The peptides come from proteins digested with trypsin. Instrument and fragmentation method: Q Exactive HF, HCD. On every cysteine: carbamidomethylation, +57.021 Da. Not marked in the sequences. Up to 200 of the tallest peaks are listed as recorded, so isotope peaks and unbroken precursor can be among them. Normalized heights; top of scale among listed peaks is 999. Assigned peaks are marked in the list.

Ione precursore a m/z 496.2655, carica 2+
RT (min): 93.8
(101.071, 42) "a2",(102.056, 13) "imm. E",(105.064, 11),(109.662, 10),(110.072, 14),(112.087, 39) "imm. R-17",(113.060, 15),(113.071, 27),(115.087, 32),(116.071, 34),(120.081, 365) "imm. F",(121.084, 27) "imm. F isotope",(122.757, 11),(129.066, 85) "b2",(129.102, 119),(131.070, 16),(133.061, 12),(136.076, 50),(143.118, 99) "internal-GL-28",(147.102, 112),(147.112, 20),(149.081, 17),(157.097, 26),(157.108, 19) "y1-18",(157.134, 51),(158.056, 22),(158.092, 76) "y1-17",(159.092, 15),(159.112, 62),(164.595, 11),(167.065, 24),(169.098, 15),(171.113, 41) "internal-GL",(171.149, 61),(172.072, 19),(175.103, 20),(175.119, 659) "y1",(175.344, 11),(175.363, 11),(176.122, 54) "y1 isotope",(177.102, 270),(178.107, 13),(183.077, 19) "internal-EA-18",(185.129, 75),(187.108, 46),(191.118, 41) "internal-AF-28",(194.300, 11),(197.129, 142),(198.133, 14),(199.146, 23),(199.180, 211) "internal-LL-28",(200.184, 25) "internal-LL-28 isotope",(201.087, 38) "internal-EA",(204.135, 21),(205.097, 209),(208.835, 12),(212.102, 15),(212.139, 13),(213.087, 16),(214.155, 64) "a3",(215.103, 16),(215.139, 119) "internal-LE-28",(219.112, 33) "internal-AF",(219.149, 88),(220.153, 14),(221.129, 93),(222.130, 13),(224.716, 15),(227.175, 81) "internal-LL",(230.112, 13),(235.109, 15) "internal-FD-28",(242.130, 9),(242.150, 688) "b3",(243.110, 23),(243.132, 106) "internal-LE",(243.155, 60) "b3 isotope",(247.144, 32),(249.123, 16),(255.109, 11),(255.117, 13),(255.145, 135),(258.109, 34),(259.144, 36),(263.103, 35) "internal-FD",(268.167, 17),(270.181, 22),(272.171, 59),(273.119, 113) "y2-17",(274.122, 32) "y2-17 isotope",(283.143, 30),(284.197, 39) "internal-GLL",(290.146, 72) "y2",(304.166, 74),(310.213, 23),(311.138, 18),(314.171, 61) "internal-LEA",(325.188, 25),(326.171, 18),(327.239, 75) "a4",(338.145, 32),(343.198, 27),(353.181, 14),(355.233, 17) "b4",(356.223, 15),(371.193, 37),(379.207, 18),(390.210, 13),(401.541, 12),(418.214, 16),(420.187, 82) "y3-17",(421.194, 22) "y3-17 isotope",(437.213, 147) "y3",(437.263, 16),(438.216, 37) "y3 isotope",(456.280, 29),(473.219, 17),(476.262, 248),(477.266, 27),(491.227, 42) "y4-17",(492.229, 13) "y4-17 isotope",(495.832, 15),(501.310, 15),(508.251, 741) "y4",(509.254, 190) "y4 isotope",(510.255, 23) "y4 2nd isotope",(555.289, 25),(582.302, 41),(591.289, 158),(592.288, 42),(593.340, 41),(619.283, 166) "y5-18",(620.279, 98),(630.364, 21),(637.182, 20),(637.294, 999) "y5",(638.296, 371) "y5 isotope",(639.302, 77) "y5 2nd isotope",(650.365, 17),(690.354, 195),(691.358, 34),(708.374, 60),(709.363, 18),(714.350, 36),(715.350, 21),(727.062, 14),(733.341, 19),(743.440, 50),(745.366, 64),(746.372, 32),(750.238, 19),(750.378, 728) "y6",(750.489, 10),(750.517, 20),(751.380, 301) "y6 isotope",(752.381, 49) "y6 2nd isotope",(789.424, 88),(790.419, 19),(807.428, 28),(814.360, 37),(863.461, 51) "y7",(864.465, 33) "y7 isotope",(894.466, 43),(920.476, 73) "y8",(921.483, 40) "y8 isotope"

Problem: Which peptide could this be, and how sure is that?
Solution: AGLLEAFDR
Reliability: 99%
Other possibilities: none in contention
Apparently also in the isolation window: GFVVDGFPR (2+), giving b2 205.10, y2 272.17, b3 304.17, y4 476.26, y5 591.29, y6 690.35, y7 789.42